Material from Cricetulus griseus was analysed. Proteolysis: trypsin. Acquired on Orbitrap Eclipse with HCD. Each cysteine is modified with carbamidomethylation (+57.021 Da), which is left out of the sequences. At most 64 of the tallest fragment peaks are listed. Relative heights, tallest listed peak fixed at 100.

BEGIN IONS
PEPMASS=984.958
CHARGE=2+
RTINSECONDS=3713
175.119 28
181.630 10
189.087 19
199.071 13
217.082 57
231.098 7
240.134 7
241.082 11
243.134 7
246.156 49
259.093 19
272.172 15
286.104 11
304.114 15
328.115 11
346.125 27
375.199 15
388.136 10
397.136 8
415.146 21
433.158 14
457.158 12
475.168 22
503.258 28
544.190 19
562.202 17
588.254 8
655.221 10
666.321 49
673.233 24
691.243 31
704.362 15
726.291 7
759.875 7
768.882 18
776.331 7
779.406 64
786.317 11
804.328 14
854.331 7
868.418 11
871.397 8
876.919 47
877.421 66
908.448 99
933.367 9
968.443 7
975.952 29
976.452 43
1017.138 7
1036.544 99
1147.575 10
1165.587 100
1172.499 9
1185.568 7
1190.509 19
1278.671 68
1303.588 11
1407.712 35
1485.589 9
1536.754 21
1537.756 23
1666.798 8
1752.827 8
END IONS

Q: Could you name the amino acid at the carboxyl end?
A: Arginine, written R.

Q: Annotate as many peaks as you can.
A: y1 (175.119); y2 (246.156); y3 (375.199); y4 (503.258); y5 (666.321); y6 (779.406); y7 (908.448); y8 (1036.544); y9 (1165.587); y10 (1278.671); y11 (1407.712); y11++ (704.362); y12 (1536.754); y12++ (768.882); y14 (1752.827); y14++ (876.919); b2 (217.082); b3 (304.114); b4 (433.158); b5 (562.202); b6 (691.243); b7 (804.328); b8 (933.367); b10 (1190.509); b11 (1303.588); y9-H2O (1147.575); y12-H2O++ (759.875); b2-H2O (199.071); b3-H2O (286.104); b4-H2O (415.146); b5-H2O (544.190); b6-H2O (673.233); b7-H2O (786.317); b10-H2O (1172.499); a2 (189.087); a7 (776.331); prec-H2O++ (975.952); prec-NH3++ (976.452); EE-CO internal (231.098); EE-H2O internal (241.082); EL internal (243.134); EE internal (259.093); ESE-H2O internal (328.115); ESE internal (346.125); EEE internal (388.136); ESEE internal (475.168); y14++ isotope (877.421); y12 isotope (1537.756)

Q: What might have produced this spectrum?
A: SESEEELEKELYQEAR
Match probability: 99%

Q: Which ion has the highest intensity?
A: m/z 1165.587 is due to y9, that is, the last 9 residues (EKELYQEAR), charge 1+.

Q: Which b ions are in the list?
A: b2, b3, b4, b5, b6, b7, b8, b10 and b11.